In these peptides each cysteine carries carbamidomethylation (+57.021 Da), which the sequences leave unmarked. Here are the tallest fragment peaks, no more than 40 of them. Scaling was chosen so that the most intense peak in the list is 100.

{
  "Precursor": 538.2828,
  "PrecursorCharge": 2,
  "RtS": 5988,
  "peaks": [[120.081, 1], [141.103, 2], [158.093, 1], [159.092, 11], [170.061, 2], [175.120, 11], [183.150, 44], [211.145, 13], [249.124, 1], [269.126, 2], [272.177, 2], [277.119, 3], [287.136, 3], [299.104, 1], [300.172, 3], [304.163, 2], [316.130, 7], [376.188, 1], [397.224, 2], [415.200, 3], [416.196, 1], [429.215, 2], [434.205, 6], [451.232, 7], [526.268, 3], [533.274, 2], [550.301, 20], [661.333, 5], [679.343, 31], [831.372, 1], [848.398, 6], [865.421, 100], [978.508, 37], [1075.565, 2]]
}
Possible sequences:
  PLWEVFER (high, 99%)
Elemental formula: C52H74N12O13; Theoretical neutral mass: 1074.5498 Da; Precursor error: +1.1 ppm; Explained intensity: 97%; Bond coverage: 7 of 7; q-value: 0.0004; Protein: Cytosol aminopeptidase domain-containing protein (g.36720, A0A1B6EUW7); Protein positions: 264-271; Observed mass: 1074.551 Da; Specificity: one end was not made by the enzyme; Stretches of unproven order: none
What each peak is:
y6 865.42
a2 183.15
y7 978.51
y5 679.34
y4 550.30
b2 211.15
y1 175.12
immonium W 159.09
internal WE 316.13
y3 451.23
y6-NH3 848.40
y3-NH3 434.21
y5-H2O 661.33
internal WEV 415.20
y2-NH3 287.14
b4 526.27
internal FE 277.12
internal LW 300.17
y4-NH3 533.27
parent 1075.57
internal LWE 429.22
b3 397.22
y2 304.16
internal LW-CO 272.18
immonium F 120.08
y1-NH3 158.09
internal EVF 376.19
internal FE-CO 249.12

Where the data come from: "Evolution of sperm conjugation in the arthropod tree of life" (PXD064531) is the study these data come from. Conditions of this sample: organism: Cuerna striata; material: spermatostyles (pooled from several males); extract: SDS-PAGE gel slice, in-gel tryptic digest; fraction: gel slice 3. Proteolytic enzyme: trypsin. The measurements were made on Orbitrap Fusion Lumos.